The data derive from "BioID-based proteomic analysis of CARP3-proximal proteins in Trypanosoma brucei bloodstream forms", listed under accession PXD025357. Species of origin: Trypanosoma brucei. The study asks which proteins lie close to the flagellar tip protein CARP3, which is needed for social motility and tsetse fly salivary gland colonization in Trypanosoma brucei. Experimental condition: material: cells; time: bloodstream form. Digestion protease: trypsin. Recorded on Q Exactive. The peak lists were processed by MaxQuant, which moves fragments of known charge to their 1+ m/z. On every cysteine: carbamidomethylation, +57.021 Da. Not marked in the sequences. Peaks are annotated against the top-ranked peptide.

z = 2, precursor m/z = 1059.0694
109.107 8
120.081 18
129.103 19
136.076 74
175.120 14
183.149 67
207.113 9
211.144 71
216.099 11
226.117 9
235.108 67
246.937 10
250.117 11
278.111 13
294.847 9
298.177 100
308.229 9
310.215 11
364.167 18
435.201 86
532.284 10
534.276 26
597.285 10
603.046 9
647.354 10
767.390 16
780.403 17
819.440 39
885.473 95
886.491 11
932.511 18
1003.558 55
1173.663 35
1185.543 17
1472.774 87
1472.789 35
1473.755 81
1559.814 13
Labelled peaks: 129.103 is y1-H2O, 136.076 is Imm-Y, 183.149 is int. LP-CO, 207.113 is a2, 211.144 is int. LP, 235.108 is b2, 298.177 is int. PLS, 364.167 is y3, 435.201 is y4, 534.276 is y5, 597.285 is int. PLSPSD, 647.354 is y6, 780.403 is y16^2, 819.440 is y8, 885.473 is y18^2, 932.511 is y9, 1003.558 is y10, 1173.663 is y12, 1472.774 is y15, 1559.814 is y16
Candidates: {"YALPLSPSDGIAITALVACGK": "99%"}
Precursor mass error: +0.2 ppm | Explained intensity: 75% | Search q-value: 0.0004 | Taxon: Trypanosoma brucei | Observed mass: 2116.124 Da